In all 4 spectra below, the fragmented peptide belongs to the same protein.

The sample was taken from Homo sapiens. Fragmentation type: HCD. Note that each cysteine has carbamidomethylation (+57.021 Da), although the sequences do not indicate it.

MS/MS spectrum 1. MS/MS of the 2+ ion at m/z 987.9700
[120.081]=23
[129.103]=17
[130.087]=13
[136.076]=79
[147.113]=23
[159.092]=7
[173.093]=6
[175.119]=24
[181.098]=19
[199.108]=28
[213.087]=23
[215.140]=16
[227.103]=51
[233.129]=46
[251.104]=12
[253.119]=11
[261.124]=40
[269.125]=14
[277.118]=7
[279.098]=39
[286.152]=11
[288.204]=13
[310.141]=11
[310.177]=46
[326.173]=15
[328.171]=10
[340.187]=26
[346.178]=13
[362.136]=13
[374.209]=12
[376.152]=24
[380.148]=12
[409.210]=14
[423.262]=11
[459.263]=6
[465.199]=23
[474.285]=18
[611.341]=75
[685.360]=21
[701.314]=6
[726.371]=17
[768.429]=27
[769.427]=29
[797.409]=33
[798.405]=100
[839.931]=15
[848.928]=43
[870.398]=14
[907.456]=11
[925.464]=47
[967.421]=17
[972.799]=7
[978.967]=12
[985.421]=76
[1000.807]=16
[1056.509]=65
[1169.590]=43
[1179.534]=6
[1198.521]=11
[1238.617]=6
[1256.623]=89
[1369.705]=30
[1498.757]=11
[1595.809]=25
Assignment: YDTPELSLMQADHWLR - 99%
Matched peaks: y1 175.119 | y2 288.204 | y3 474.285 | y4 611.341 | y5 726.371 | y6 797.409 | y7 925.464 | y8 1056.509 | y9 1169.590 | y10 1256.623 | y11 1369.705 | y11^2 685.360 | y12 1498.757 | y13 1595.809 | y13^2 798.405 | y14^2 848.928 | b2 279.098 | b3 380.148 | y7-18 907.456 | y10-18 1238.617 | y14-18^2 839.931 | b3-18 362.136 | b6-18 701.314 | a2 251.104 | p-18^2 978.967 | TP-18 internal 181.098 | TP internal 199.108 | PE internal 227.103 | PEL internal 340.187 | immonium Y 136.076 | immonium W 159.092

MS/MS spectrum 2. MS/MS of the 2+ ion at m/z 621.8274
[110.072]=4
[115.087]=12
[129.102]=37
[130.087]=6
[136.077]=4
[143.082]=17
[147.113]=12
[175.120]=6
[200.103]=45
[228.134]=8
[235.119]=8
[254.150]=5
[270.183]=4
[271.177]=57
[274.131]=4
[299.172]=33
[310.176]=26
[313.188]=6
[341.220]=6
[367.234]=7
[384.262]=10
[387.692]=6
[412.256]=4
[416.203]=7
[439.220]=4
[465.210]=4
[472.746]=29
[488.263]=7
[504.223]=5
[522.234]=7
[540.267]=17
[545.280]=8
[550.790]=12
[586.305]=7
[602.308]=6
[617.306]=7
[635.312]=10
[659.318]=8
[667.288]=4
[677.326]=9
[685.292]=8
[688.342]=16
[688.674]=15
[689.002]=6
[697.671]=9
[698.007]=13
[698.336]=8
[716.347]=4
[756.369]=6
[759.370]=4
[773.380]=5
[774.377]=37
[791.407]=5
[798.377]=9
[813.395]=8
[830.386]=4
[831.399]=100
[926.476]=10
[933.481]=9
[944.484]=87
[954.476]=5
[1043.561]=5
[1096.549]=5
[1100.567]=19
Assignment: AAGVLGPHTEYK - 99%
Matched peaks: y1 147.113 | y2 310.176 | y3 439.220 | y4 540.267 | y5 677.326 | y6 774.377 | y6^2 387.692 | y7 831.399 | y7^2 416.203 | y8 944.484 | y8^2 472.746 | y9 1043.561 | y10 1100.567 | y10^2 550.790 | y11^2 586.305 | b2 143.082 | b3 200.103 | b4 299.172 | b5 412.256 | b10 933.481 | b11 1096.549 | y1-18 129.102 | y1-17 130.087 | y5-18 659.318 | y6-18 756.369 | y7-18 813.395 | y8-18 926.476 | a2 115.087 | a4 271.177 | a5 384.262 | AGV internal 228.134 | PH internal 235.119 | GVL internal 270.183 | AGVL internal 341.220 | VLGP internal 367.234 | PHTE internal 465.210 | immonium H 110.072 | immonium Y 136.077

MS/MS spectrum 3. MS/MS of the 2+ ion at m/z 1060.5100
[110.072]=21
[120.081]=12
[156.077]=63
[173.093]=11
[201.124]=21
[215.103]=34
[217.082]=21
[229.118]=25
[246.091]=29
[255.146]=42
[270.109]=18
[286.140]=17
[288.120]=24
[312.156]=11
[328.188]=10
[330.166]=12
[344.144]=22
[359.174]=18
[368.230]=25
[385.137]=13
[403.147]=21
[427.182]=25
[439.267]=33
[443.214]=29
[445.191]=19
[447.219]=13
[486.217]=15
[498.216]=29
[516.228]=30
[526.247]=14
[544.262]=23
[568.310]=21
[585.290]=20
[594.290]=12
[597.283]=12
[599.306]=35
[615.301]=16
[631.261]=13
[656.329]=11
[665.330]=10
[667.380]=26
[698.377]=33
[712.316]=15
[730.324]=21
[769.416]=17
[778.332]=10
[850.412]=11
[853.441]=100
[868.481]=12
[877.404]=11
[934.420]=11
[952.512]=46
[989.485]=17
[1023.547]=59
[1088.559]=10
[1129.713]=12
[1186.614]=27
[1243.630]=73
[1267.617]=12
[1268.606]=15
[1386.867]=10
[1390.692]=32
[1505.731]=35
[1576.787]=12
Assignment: VDLDTADFGYAVGEVEALVH - 99%
Matched peaks: y1 156.077 | y2 255.146 | y3 368.230 | y4 439.267 | y5 568.310 | y6 667.380 | y8 853.441 | y9 952.512 | y10 1023.547 | y11 1186.614 | y12 1243.630 | y13 1390.692 | y14 1505.731 | b2 215.103 | b3 328.188 | b4 443.214 | b5 544.262 | b6 615.301 | b7 730.324 | b8 877.404 | b9 934.420 | b5-18 526.247 | b6-18 597.283 | b7-18 712.316 | TA internal 173.093 | DL-28 internal 201.124 | DT internal 217.082 | DL internal 229.118 | DTA-18 internal 270.109 | VGE internal 286.140 | DTA internal 288.120 | LDT-18 internal 312.156 | LDT internal 330.166 | DLD internal 344.144 | DTAD internal 403.147 | DLDT internal 445.191 | immonium H 110.072 | immonium F 120.081

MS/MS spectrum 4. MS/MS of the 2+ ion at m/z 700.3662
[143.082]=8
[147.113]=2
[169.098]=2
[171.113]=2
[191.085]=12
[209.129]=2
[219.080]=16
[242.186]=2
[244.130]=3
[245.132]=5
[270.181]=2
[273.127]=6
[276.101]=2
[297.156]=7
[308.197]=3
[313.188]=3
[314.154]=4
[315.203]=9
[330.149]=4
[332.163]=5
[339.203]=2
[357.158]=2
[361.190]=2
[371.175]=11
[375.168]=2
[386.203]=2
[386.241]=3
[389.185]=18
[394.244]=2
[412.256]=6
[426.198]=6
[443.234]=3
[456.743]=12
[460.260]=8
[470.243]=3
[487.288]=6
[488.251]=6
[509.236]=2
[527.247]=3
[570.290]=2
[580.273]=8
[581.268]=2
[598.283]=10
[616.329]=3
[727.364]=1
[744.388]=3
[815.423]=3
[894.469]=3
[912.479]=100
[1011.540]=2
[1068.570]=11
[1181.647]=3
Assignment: SMLGVPAQETAPAK - 99%
Matched peaks: y1 147.113 | y3 315.203 | y4 386.241 | y5 487.288 | y6 616.329 | y7 744.388 | y8 815.423 | y9 912.479 | y9^2 456.743 | y10 1011.540 | y11 1068.570 | y12 1181.647 | b2 219.080 | b3 332.163 | b4 389.185 | b5 488.251 | y7-17 727.364 | y9-18 894.469 | b3-18 314.154 | b4-18 371.175 | b5-18 470.243 | a2 191.085 | a4 361.190 | a5 460.260 | PA internal 169.098 | LG internal 171.113 | ML internal 245.132 | LGV internal 270.181 | PAQ internal 297.156 | PAQE internal 426.198 | PAQET internal 527.247 | PAQETA internal 598.283

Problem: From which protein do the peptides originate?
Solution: Thiamine-triphosphatase (THTPA, Q9BU02).

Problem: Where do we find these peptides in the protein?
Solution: YDTPELSLMQADHWLR (40-55), AAGVLGPHTEYK (69-80), VDLDTADFGYAVGEVEALVH (144-163), SMLGVPAQETAPAK (180-193).

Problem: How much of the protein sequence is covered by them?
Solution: They cover 62 of 230 residues (27%).